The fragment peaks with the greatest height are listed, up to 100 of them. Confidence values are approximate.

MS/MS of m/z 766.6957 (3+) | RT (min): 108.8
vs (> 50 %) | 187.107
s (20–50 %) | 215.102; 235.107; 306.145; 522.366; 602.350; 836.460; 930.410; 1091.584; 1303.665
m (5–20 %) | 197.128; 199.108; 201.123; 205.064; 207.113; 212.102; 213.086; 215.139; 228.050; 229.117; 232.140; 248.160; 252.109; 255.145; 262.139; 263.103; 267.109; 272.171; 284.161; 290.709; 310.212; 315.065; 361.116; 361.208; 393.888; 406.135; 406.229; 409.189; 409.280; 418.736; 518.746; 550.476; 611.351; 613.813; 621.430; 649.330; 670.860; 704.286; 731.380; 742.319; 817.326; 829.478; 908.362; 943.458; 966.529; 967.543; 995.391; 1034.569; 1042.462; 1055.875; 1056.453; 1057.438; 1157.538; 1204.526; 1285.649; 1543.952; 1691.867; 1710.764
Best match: DVIDFSM[Oxidation]GNPDGPTPQHIVDK - 0.90
Mods: oxidation on M7
Elemental formula: C99H152N26O35S
Monoisotopic mass: 2297.0634 Da
Mass error: +0.8 ppm
Intensity explained: 33%
Bonds covered: 8 of 20
Protein's organism: Chlorobaculum tepidum
Precursor neutral mass: 2297.065 Da
Order not fixed by the main ion series: D1-V2, I3-N9, P10-D11, P13-T14, P15-Q16, H17-I18, D20-K21
Fragment assignments: a2 = 187.107, b2 = 215.102, y2 = 262.139, y3 = 361.208, y7^2 = 418.736, y5 = 611.351, y7 = 836.460, y9 = 1034.569, y10 = 1091.584, y12-H2O = 1285.649, y12 = 1303.665

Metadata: The sample was taken from Chlorobaculum tepidum TLS. Sample conditions: material: whole cell lysate; time: 40 hours post incubation. The digest was prepared with trypsin. The fragmentation method was HCD.